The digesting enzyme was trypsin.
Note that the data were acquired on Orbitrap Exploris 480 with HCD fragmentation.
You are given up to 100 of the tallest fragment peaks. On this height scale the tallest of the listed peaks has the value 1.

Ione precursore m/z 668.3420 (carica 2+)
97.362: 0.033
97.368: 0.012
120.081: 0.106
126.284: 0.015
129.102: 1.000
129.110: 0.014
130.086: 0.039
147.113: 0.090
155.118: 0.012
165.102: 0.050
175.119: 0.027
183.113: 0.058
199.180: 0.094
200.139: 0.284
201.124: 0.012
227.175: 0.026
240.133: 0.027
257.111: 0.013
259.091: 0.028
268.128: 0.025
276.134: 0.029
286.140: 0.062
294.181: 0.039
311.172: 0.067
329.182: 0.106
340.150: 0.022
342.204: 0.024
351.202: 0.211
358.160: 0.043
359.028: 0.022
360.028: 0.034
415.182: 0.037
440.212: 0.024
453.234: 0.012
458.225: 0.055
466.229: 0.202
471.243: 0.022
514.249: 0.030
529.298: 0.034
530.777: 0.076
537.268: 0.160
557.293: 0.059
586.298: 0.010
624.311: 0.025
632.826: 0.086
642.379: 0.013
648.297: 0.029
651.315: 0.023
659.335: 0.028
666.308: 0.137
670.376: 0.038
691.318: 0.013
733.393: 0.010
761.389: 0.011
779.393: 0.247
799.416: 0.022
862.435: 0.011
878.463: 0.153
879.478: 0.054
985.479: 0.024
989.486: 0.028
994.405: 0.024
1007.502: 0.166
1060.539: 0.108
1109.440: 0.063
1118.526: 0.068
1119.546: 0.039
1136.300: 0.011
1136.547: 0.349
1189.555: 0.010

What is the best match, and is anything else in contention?
#1 AKEEVLEAN[+0.9840]GFK (0.99)

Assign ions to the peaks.
m/z 129.102: y1-H2O
m/z 1136.547: y10
m/z 200.139: b2
m/z 779.393: y7
m/z 351.202: y3
m/z 466.229: y4
m/z 1007.502: y9
m/z 537.268: y5
m/z 878.463: y8
m/z 666.308: y6
m/z 329.182: b3
m/z 120.081: Imm-F
m/z 147.113: y1
m/z 632.826: y11²⁺
m/z 1118.526: y10-H2O
m/z 311.172: b3-H2O
m/z 557.293: b5
m/z 183.113: b2-NH3
m/z 458.225: b4
m/z 358.160: int(EEV)
m/z 294.181: y2
m/z 130.086: y1-NH3
m/z 670.376: b6
m/z 529.298: a5
m/z 648.297: y6-H2O
m/z 989.486: y9-H2O
m/z 259.091: int(EE)
m/z 659.335: precursor-H2O²⁺
m/z 624.311: y11-NH3²⁺
m/z 985.479: b9
m/z 342.204: int(EVL)
m/z 440.212: b4-H2O
m/z 799.416: b7
m/z 340.150: int(EEV-H2O)
m/z 471.243: int(EEVL)
m/z 642.379: a6
m/z 761.389: y7-H2O